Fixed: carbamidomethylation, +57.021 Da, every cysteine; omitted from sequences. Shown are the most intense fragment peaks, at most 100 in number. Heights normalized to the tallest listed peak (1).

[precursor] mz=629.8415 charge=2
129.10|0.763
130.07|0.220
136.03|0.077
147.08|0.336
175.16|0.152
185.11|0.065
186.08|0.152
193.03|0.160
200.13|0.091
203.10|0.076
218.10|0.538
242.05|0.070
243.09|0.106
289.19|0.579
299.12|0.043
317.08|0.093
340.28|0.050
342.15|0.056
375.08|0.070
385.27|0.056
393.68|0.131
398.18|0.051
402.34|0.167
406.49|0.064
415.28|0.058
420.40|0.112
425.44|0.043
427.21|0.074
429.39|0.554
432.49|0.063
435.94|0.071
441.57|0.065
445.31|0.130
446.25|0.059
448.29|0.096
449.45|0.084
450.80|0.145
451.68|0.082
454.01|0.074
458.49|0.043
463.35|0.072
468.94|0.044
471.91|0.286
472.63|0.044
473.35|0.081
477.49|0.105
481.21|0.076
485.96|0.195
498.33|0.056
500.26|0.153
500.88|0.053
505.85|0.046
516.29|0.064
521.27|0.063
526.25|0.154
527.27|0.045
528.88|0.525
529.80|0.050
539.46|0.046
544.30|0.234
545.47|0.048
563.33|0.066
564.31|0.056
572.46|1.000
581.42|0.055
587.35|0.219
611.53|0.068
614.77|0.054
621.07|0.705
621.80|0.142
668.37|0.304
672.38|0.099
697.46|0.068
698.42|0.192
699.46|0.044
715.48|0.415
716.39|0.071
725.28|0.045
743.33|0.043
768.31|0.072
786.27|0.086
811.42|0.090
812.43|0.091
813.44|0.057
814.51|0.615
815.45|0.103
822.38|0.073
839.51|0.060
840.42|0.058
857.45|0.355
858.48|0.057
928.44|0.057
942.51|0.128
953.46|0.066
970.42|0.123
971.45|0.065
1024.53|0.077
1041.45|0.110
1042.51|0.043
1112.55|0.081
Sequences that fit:
1. DSGGKVQNAIAAK, probability 99%
Modifications: none; Molecular formula: C52H91N17O19; Explained intensity: 74%
Annotation: 129.10 is y1-H2O, 147.08 is y1, 175.16 is a2, 185.11 is b2-H2O, 186.08 is b2-NH3, 200.13 is y2-H2O, 203.10 is b2, 218.10 is y2, 242.05 is b3-H2O, 243.09 is b3-NH3, 289.19 is y3, 299.12 is b4-H2O, 317.08 is b4, 385.27 is y4-NH3, 393.68 is b8++, 402.34 is y4, 427.21 is b5-H2O, 429.39 is b9++, 445.31 is b5, 471.91 is y9++, 473.35 is y5, 485.96 is b10++, 500.26 is y10++, 516.29 is a6, 526.25 is b6-H2O, 528.88 is y11++, 544.30 is b6, 545.47 is b6 M+1, 572.46 is y12++, 587.35 is y6, 621.07 is prec-H2O++, 672.38 is b7, 697.46 is y7-H2O, 698.42 is y7-NH3, 699.46 is y7-NH3 M+1, 715.48 is y7, 716.39 is y7 M+1, 768.31 is b8-H2O, 786.27 is b8, 814.51 is y8, 815.45 is y8 M+1, 839.51 is b9-H2O, 857.45 is b9, 858.48 is b9 M+1, 942.51 is y9, 953.46 is b10-NH3, 970.42 is b10, 971.45 is b10 M+1, 1024.53 is b11-NH3, 1041.45 is b11, 1042.51 is b11 M+1, 1112.55 is b12

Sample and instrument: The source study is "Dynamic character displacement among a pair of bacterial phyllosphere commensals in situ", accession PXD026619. The study covers Rhizobium sp. Leaf68 and Sphingomonas sp. Leaf257. Proteins were digested with trypsin. Tandem mass spectra were obtained on Orbitrap Fusion by means of HCD fragmentation. Low-resolution MS/MS; allow 0.5 m/z on fragment masses.